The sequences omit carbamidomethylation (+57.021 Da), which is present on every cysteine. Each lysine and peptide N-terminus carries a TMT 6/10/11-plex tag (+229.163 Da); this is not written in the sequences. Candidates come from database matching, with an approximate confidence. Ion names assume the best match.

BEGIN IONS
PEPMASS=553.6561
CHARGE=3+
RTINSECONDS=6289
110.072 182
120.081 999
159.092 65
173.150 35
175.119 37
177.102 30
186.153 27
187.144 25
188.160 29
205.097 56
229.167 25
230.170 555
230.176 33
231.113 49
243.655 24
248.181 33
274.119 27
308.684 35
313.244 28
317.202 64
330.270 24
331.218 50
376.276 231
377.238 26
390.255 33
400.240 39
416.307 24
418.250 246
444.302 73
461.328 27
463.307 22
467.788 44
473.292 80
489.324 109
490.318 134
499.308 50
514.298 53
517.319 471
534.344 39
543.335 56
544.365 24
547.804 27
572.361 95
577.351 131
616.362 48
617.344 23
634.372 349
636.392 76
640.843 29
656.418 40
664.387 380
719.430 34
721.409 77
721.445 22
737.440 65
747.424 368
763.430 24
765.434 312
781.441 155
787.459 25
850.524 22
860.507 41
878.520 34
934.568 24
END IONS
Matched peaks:
| m/z | ion |
|---|---|
| 120.081 | Imm-F |
| 177.102 | internal-FG-CO |
| 205.097 | internal-FG |
| 230.170 | tag ion |
| 308.684 | y4-H2O++ |
| 317.202 | b1 |
| 376.276 | y1 |
| 390.255 | a2 |
| 400.240 | b2-H2O |
| 418.250 | b2 |
| 473.292 | y2-NH3 |
| 489.324 | a3 |
| 490.318 | y2 |
| 499.308 | b3-H2O |
| 517.319 | b3 |
| 577.351 | y3 |
| 616.362 | y4-H2O |
| 617.344 | y4-NH3 |
| 634.372 | y4 |
| 636.392 | a4 |
| 664.387 | b4 |
| 737.440 | a5 |
| 747.424 | b5-H2O |
| 763.430 | y5-H2O |
| 765.434 | b5 |
| 781.441 | y5 |
| 850.524 | a6 |
| 860.507 | b6-H2O |
| 878.520 | b6 |
Candidate: STVFTIFGSNK (almost certain, 99%)
Mods: only the fixed ones
Calculated monoisotopic mass: 1657.9445 Da
Error: +1.2 ppm
Matched intensity: 78%
Bond coverage: 10 of 10
From protein: Sortilin-related receptor (SORL1, Q92673)
Organism: Homo sapiens
Observed mass: 1657.946 Da
Residues whose order the peaks leave open: none

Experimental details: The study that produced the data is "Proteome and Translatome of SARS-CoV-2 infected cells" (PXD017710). This one is from Homo sapiens. Conditions of this sample: run type: fraction series; material: cells; fraction: 8. Protein digestion was performed with trypsin. Which instrument and fragmentation? Q Exactive HF and HCD.